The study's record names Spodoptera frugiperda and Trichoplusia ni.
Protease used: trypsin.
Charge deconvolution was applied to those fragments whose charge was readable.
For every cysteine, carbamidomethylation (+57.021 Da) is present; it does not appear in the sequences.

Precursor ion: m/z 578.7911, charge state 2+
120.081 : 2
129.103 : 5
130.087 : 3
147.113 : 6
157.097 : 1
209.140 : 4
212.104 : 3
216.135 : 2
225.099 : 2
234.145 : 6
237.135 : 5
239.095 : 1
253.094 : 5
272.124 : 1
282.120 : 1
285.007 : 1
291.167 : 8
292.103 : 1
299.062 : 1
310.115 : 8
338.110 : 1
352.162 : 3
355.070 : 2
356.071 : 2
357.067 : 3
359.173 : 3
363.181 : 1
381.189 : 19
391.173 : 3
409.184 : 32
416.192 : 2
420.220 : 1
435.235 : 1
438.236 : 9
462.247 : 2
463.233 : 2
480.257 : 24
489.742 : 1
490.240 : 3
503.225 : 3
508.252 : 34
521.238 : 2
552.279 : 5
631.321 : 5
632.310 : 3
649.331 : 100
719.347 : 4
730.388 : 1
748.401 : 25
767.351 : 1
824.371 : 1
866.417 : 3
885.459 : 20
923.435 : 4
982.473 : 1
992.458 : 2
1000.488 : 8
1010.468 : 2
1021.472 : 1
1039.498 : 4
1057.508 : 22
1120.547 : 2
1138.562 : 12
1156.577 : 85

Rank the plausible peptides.
#1 VGDHVPNFGSK (99%)

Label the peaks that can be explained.
y1 147.113; y2 234.145; y3 291.167; y4 438.236; y5 552.279; y6 649.331; y7 748.401; y8 885.459; y9 1000.488; y10 1057.508; b2 157.097; b3 272.124; b4 409.184; b5 508.252; b7 719.347; b8 866.417; b9 923.435; b10 1010.468; y1-NH3 130.087; y2-H2O 216.135; y6-H2O 631.321; y6-NH3 632.310; y7-H2O 730.388; y9-H2O 982.473; y10-H2O 1039.498; b4-H2O 391.173; b5-H2O 490.240; b10-H2O 992.458; a2 129.103; a4 381.189; a5 480.257; prec 1156.577; internal HV-CO 209.140; internal PN 212.104; internal DH-CO 225.099; internal HV 237.135; internal DH 253.094; internal GDH 310.115; internal DHV 352.162; internal PNF 359.173; internal PNFG 416.192; internal PNFGS 503.225; immonium F 120.081